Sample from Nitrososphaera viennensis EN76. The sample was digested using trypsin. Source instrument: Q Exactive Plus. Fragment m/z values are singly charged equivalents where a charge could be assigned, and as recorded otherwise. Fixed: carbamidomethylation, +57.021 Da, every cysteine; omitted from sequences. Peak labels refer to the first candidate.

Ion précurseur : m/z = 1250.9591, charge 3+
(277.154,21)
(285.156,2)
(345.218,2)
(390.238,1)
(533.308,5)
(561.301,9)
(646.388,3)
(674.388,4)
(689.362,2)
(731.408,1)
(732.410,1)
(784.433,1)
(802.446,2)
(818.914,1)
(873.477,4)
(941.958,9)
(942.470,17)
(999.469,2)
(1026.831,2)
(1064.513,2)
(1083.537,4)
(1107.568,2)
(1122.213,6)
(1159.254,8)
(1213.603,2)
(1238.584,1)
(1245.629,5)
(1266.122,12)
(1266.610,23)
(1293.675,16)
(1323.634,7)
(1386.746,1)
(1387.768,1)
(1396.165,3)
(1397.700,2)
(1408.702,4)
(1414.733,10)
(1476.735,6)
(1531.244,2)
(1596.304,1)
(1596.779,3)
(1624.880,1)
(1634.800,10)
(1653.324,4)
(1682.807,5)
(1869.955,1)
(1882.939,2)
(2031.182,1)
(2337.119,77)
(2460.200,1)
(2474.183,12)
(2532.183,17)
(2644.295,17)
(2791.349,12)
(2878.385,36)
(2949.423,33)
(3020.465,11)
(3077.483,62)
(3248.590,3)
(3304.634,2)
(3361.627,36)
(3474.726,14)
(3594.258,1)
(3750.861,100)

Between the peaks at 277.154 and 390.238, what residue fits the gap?
Here the gap is 113.084, a match for leucine or isoleucine (L/I) with its residue mass of 113.084.

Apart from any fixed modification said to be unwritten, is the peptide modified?
No modification to report.

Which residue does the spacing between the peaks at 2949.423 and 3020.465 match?
The difference is 71.042, which corresponds to alanine (A), residue mass 71.037.

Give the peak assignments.
1293.675 y11
1408.702 y12 +D
1634.800 y14 +PE
941.958 y16(2+) +FT
999.469 y17(2+) +D
2337.119 y20 +PLE
2474.183 y21 +H
2644.295 y23 +IG
2791.349 y24 +F
1396.165 y24(2+)
2878.385 y25 +S
2949.423 y26 +A
3020.465 y27 +A
3077.483 y28 +G
3304.634 y31 +GGL
3361.627 y32 +G
3474.726 y33 +L
277.154 b2 +IY
390.238 b3 +L
561.301 b6 +GGG
674.388 b7 +L
731.408 b8 +G
802.446 b9 +A
873.477 b10 +A
1107.568 b12 +SF
1414.733 b15 +IGH
1624.880 b17 +PL
784.433 b9-H2O
533.308 a6
646.388 a7
1386.746 a15
3750.861 parent
285.156 internal LGGG

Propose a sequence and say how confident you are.
IYLGGGLGAASFIGHPLEDFTPEDRVLSTCMATVR
Confidence: 99%